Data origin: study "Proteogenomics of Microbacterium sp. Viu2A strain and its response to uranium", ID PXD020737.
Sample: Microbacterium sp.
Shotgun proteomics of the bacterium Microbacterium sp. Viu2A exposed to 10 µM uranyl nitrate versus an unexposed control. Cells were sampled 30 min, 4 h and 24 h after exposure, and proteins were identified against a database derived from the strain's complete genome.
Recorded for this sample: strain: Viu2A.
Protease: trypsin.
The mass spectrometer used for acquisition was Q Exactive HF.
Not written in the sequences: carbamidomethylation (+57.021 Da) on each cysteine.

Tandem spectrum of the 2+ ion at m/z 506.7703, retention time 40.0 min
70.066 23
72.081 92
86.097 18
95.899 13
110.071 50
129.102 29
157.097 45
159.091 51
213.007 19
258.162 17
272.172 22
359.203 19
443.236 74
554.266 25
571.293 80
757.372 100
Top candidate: GVVWQGNPR
Posterior probability: 0.99
Runners-up: none close
Mods: none
Molecular formula: C45H69N15O12
Explained intensity: 80%
Bond coverage: 5 of 8
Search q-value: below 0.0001
Peak identities:
757.372 y6
72.081 immonium V
571.293 y5
443.236 y4
159.091 immonium W
157.097 b2
129.102 a2
554.266 y5-17
70.066 immonium P
272.172 y2